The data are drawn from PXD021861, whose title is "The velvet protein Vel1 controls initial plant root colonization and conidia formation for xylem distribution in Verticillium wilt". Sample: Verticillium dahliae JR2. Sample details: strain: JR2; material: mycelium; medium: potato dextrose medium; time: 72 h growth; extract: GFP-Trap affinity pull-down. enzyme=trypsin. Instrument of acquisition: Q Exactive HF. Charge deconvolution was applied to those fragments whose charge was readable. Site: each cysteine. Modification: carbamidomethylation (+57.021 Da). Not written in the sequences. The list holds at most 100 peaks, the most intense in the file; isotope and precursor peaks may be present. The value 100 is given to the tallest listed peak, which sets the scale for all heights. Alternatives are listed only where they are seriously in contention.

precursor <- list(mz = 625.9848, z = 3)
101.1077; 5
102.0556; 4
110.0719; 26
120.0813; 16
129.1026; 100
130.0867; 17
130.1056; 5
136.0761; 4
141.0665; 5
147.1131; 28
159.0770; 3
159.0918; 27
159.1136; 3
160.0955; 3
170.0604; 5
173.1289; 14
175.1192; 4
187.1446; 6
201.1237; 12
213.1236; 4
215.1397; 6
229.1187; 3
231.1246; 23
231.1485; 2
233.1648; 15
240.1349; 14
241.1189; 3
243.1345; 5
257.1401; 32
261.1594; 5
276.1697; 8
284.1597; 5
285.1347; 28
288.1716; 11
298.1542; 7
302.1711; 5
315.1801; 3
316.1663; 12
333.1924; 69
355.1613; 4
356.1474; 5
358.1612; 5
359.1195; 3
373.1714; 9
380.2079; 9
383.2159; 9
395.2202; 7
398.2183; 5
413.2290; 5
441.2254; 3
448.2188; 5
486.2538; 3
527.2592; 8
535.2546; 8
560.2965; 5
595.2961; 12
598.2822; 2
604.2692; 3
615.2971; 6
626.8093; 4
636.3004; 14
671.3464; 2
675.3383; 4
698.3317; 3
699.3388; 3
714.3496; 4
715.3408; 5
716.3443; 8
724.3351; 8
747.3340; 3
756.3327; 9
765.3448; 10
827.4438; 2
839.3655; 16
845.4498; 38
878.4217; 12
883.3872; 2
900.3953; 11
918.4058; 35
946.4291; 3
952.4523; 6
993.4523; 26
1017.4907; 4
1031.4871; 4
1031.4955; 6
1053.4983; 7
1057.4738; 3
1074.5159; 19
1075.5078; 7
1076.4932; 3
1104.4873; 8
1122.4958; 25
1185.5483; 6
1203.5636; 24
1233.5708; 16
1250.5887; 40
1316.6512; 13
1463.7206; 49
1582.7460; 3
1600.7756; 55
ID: FKHFIEGGDLGNREEK
Confidence: high, 99%
Next best: -
Explained intensity: 40% | Cleavages seen: 10 of 15 | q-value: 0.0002 | Precursor neutral mass: 1874.933 Da | Order taken from the database: F1-K2, G8-D9, L10-G11, N12-E14
Explained peaks: 101.1077: K immonium; 102.0556: E immonium; 110.0719: H immonium; 120.0813: F immonium; 129.1026: y1-H2O; 130.0867: y1-NH3; 130.1056: y1-H2O M+1; 147.1131: y1; 276.1697: b2; 359.1195: int(EGGD); 395.2202: b3-H2O; 398.2183: int(HFI); 413.2290: b3; 527.2592: int(HFIE); 560.2965: b4; 675.3383: y5; 714.3496: y6-H2O; 715.3408: y6-NH3; 827.4438: y7-H2O; 845.4498: y7; 1017.4907: y9; 1031.4955: b9; 1057.4738: y10-NH3; 1074.5159: y10; 1185.5483: y11-H2O; 1203.5636: y11; 1316.6512: y12; 1463.7206: y13; 1582.7460: b14-H2O; 1600.7756: b14